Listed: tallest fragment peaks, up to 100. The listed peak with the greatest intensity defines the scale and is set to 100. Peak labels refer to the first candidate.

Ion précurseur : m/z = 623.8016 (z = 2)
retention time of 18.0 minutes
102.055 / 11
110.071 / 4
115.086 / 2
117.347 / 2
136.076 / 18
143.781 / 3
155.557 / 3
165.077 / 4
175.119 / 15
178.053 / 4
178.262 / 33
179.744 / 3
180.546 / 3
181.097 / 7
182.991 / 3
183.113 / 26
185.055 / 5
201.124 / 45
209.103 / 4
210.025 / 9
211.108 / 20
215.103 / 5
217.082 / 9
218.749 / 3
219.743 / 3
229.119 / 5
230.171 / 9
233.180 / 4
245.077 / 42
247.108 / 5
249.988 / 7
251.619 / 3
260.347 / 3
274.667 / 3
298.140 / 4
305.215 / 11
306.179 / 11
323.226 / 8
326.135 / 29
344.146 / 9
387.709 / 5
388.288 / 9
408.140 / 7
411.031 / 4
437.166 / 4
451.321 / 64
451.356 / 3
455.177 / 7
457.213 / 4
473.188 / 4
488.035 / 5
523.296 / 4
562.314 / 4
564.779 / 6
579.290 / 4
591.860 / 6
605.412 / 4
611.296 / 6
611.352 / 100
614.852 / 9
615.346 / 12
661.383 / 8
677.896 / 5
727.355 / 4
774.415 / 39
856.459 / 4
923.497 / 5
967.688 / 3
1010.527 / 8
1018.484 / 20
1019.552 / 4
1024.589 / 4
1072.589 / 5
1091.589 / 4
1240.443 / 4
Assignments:
| m/z | ion |
|---|---|
| 451.321 | y1 +K(tmtpro) |
| 611.352 | y2 +C(cam) |
| 774.415 | y3 +Y |
| 1018.484 | y5 +DE |
| 229.119 | b2 +EV |
| 344.146 | b3 +D |
| 473.188 | b4 +E |
| 211.108 | b2-18 |
| 326.135 | b3-18 |
| 455.177 | b4-18 |
| 102.055 | a1 |
| 201.124 | a2 |
| 215.103 | internal VD |
| 217.082 | internal DE-28 |
| 245.077 | internal DE |
| 408.140 | internal DEY |
| 136.076 | imm(Y) |
| 305.215 | whole tag |
ID: EVDEYC(cam)K(tmtpro), probability 0.95
Mods: carbamidomethylation on C6 and a TMTpro tag on K7 | Calculated monoisotopic mass: 1245.5872 Da | Precursor mass error: +1.2 ppm | Intensity explained: 57% | Bonds covered: 5 of 6 | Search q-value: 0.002 | From protein: Sorbitol dehydrogenase (Sord, Q64442) | Protein positions: 101-107 | Order not shown by the fragments: E1-V2

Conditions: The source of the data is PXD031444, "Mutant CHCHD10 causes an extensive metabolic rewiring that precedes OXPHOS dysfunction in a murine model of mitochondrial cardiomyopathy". This one is from Mus musculus. The proteins had been digested by trypsin. Instrument: Orbitrap Fusion Lumos (fragmentation by HCD).